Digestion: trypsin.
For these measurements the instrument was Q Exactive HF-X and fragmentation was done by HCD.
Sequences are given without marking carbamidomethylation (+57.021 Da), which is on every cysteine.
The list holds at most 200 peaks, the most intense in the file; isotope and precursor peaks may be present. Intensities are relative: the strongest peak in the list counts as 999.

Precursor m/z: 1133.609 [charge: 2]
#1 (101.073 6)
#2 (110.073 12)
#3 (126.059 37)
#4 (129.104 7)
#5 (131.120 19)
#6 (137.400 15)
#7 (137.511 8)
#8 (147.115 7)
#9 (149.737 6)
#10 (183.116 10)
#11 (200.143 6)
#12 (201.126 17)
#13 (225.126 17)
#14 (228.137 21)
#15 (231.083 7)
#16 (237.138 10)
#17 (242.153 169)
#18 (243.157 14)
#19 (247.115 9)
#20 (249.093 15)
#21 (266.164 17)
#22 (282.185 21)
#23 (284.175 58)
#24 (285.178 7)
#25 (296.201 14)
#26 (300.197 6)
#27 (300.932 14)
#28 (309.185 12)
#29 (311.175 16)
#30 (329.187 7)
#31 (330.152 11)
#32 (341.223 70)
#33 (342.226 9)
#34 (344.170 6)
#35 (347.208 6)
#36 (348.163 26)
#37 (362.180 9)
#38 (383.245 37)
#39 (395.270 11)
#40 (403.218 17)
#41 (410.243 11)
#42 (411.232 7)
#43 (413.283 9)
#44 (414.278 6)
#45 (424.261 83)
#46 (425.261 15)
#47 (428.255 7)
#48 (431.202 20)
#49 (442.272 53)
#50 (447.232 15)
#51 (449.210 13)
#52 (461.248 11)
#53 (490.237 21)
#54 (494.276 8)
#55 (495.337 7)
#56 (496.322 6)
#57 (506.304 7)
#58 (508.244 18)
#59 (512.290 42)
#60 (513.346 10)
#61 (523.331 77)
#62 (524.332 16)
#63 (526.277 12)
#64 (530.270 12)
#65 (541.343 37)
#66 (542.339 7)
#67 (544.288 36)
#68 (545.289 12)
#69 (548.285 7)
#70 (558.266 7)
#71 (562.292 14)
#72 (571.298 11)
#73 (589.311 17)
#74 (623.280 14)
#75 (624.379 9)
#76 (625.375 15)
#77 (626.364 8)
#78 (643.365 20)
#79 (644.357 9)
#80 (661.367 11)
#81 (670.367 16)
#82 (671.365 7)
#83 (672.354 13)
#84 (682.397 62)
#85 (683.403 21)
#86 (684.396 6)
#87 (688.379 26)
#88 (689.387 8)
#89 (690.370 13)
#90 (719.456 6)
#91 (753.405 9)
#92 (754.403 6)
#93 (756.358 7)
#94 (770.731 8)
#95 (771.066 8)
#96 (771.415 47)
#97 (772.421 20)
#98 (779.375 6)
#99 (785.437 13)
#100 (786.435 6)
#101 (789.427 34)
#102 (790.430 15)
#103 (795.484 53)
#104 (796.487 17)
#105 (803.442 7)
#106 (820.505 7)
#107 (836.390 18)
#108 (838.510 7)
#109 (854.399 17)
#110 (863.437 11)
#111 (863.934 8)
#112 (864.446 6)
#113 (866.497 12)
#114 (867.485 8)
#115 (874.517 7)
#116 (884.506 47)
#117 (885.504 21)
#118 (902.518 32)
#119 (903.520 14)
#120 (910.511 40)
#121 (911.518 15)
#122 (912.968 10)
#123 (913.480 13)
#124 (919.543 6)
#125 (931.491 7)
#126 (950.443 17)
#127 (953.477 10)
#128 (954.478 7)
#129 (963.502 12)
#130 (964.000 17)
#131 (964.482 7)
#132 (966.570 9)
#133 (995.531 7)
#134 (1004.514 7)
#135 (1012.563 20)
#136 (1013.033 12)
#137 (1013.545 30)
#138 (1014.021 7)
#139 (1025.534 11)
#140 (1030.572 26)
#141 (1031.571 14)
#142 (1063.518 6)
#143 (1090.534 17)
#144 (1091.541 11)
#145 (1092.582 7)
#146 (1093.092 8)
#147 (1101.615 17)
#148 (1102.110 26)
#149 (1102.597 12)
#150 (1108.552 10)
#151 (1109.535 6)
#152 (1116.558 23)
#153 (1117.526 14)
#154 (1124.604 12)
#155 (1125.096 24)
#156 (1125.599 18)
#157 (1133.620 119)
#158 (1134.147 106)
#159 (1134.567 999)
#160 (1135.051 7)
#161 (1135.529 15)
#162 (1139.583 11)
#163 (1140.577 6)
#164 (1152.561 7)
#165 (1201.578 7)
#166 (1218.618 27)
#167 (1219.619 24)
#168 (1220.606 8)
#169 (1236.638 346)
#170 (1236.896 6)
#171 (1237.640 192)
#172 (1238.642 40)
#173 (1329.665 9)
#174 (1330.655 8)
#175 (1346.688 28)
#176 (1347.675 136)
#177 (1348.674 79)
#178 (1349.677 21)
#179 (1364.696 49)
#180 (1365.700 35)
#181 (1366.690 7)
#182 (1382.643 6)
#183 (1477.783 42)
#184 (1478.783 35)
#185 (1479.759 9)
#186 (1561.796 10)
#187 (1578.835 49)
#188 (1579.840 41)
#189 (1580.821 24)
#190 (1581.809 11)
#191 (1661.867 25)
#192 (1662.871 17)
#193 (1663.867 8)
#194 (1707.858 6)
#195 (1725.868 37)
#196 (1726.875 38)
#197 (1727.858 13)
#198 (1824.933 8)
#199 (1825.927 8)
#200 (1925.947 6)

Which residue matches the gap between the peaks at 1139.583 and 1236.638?
With a residue mass of 97.053, proline (P) matches the gap of 97.055.

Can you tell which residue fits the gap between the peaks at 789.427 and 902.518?
The distance between the peaks is 113.091, which fits the residue mass of leucine or isoleucine (L/I), 113.084.

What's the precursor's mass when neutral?
2265.203 Da, obtained as 2 × (m/z − 1.00728).

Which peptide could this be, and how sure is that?
LQVTVM[+15.9949]TIQPNDDIGLEVHK (0.99)

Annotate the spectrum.
147.115 [y1+]; 284.175 [y2+]; 383.245 [y3+]; 512.290 [y4+]; 625.375 [y5+]; 682.397 [y6+]; 795.484 [y7+]; 910.511 [y8+]; 1025.534 [y9+]; 1139.583 [y10+]; 1236.638 [y11+]; 1364.696 [y12+]; 1477.783 [y13+]; 1578.835 [y14+]; 1725.868 [y15+]; 863.437 [y15++]; 1824.933 [y16+]; 912.968 [y16++]; 963.502 [y17++]; 1013.033 [y18++]; 242.153 [b2+]; 341.223 [b3+]; 442.272 [b4+]; 541.343 [b5+]; 688.379 [b6+]; 789.427 [b7+]; 902.518 [b8+]; 1030.572 [b9+]; 129.104 [y1-H2O+]; 266.164 [y2-H2O+]; 494.276 [y4-H2O+]; 1218.618 [y11-H2O+]; 1346.688 [y12-H2O+]; 1347.675 [y12-NH3+]; 1561.796 [y14-NH3+]; 1661.867 [y15-CH4SO+]; 1707.858 [y15-H2O+]; 1004.514 [y18-NH3++]; 225.126 [b2-NH3+]; 424.261 [b4-H2O+]; 523.331 [b5-H2O+]; 624.379 [b6-CH4SO+]; 670.367 [b6-H2O+]; 771.415 [b7-H2O+]; 838.510 [b8-CH4SO+]; 884.506 [b8-H2O+]; 966.570 [b9-CH4SO+]; 1012.563 [b9-H2O+]; 1013.545 [b9-NH3+]; 414.278 [a4+]; 513.346 [a5+]; 874.517 [a8+]; 1124.604 [precursor-H2O++]; 1125.096 [precursor-NH3++]; 183.116 [int. VT-H2O]; 200.143 [int. QV-CO]; 201.126 [int. VT]; 228.137 [int. QV]; 231.083 [int. M[+15.9949]T-H2O]; 237.138 [int. VH]; 247.115 [int. VM[+15.9949]]; 249.093 [int. M[+15.9949]T]; 282.185 [int. VTV-H2O]; 300.197 [int. VTV]; 311.175 [int. QVT-H2O]; 329.187 [int. QVT]; 330.152 [int. TVM[+15.9949]-H2O]; 344.170 [int. M[+15.9949]TI-H2O]; 348.163 [int. TVM[+15.9949]]; 362.180 [int. M[+15.9949]TI]; 428.255 [int. QVTV]; 447.232 [int. VTVM[+15.9949]]; 449.210 [int. TVM[+15.9949]T]; 461.248 [int. VM[+15.9949]TI]; 490.237 [int. M[+15.9949]TIQ]; 101.073 [imm. Q]; 110.073 [imm. H]; 243.157 [b2+ M+1]; 285.178 [y2+ M+1]; 342.226 [b3+ M+1]; 425.261 [b4-H2O+ M+1]; 524.332 [b5-H2O+ M+1]; 671.365 [b6-H2O+ M+1]; 683.403 [y6+ M+1]; 689.387 [b6+ M+1]; 772.421 [b7-H2O+ M+1]; 790.430 [b7+ M+1]; 796.487 [y7+ M+1]; 863.934 [y15++ M+1]; 885.504 [b8-H2O+ M+1]; 903.520 [b8+ M+1]; 911.518 [y8+ M+1]; 964.000 [y17++ M+1]; 1031.571 [b9+ M+1]; 1125.599 [precursor-NH3++ M+1]; 1140.577 [y10+ M+1]; 1219.619 [y11-H2O+ M+1]; 1237.640 [y11+ M+1]; 1238.642 [y11+ M+2]; 1348.674 [y12-NH3+ M+1]; 1349.677 [y12-NH3+ M+2]; 1365.700 [y12+ M+1]; 1478.783 [y13+ M+1]; 1579.840 [y14+ M+1]; 1662.871 [y15-CH4SO+ M+1]; 1663.867 [y15-CH4SO+ M+2]; 1726.875 [y15+ M+1]; 1825.927 [y16+ M+1]